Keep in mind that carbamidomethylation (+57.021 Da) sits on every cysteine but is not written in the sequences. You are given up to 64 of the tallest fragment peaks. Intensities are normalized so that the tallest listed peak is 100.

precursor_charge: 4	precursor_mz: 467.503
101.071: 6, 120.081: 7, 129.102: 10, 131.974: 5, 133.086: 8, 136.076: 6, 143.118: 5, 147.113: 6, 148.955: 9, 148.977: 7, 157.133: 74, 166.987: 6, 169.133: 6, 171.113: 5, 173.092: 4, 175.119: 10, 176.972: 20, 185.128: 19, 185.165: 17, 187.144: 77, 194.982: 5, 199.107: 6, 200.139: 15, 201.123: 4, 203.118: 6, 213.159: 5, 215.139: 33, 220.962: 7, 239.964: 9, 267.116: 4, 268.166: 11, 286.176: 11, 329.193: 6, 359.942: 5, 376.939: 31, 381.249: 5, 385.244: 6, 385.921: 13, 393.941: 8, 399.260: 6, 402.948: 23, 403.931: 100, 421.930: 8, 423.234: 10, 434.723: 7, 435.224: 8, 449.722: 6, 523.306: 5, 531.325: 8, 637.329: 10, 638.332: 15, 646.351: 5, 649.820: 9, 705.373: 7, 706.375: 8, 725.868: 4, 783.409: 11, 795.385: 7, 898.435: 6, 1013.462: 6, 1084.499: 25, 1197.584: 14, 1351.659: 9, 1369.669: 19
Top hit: AITLVATLADDHDDRLK [high]
Modifications: none
Theoretical neutral mass: 1865.9847 Da
Matched intensity: 34%
Protein: Slr2025 protein (slr2025, P73244)
Protein positions: 132-148
Precursor neutral mass: 1865.983 Da
Assigned peaks: [(129.10, "y1-H2O"), (147.11, "y1"), (157.13, "a2"), (185.13, "b2"), (200.14, "y3-NH3++"), (268.17, "b3-H2O"), (286.18, "b3"), (381.25, "b4-H2O"), (385.24, "int(TLVA)"), (399.26, "b4"), (449.72, "y7++"), (531.33, "y4"), (646.35, "y5"), (649.82, "y11++"), (725.87, "y13-H2O++"), (783.41, "y6"), (898.44, "y7"), (1013.46, "y8"), (1084.50, "y9"), (1197.58, "y10"), (1351.66, "y12-H2O"), (1369.67, "y12")]

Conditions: Source organism: Synechocystis sp. PCC 6803. Conditions of this sample: strain: PCC 6803; material: cells; genotype: wild type with plasmid pVZ322S expressing Slr1079-3xFLAG; treatment: bait: Slr1079-3xFLAG; time: 24 h after rhamnose induction; medium: CD medium (high-density cultivation); extract: anti-FLAG co-immunoprecipitation eluate. The digesting enzyme was trypsin. The peptides were measured on Q Exactive HF. The peak lists were processed by MaxQuant, which moves fragments of known charge to their 1+ m/z.